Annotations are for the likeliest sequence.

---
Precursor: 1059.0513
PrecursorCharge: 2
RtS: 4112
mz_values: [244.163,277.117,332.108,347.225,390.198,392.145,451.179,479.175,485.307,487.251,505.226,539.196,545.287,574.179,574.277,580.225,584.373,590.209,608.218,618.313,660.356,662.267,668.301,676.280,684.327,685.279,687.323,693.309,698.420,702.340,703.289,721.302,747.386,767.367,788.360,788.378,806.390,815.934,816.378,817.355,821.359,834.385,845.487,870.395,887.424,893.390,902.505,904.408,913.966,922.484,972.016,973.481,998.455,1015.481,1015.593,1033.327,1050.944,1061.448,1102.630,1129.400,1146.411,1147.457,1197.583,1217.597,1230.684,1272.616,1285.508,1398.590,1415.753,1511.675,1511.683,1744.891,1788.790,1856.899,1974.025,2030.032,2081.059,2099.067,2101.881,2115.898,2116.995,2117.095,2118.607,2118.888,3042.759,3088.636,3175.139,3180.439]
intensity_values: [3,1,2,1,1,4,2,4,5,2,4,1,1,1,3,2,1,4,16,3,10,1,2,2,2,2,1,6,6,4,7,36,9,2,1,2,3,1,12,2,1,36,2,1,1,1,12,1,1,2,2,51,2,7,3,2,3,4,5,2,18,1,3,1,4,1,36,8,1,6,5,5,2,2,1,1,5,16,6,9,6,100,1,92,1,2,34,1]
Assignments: precursor (2117.095); y8 (902.505); b9 (816.378); b11 (1015.481); y6 (698.420); y17 (1744.891); y10 (1102.630); y4 (485.307); y11 (1230.684); b8 (702.340); y2 (244.163); y9 (1015.593); b6 (574.277); b13-H2O (1197.583); b8-H2O (684.327); y18++ (922.484); b5 (487.251); b11-NH3 (998.455); y19++ (972.016); y7 (845.487); b19-NH3 (1856.899); y13 (1415.753); y5 (584.373); y20 (2030.032); b10 (887.424); y16++ (815.934); b14 (1272.616); y18-NH3++ (913.966); b10-NH3 (870.395)
Proposed peptide: SSVVNSGANAQSIGFNVQIPK
Probability correct: 90%
Modified residues: none | Theoretical neutral mass: 2116.0913 Da | Precursor mass error: -1.5 ppm | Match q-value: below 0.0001 | Neutral mass: 2116.088 Da

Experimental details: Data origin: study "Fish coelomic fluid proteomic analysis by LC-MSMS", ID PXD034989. Peptides were generated by digestion with trypsin. Run on timsTOF Pro.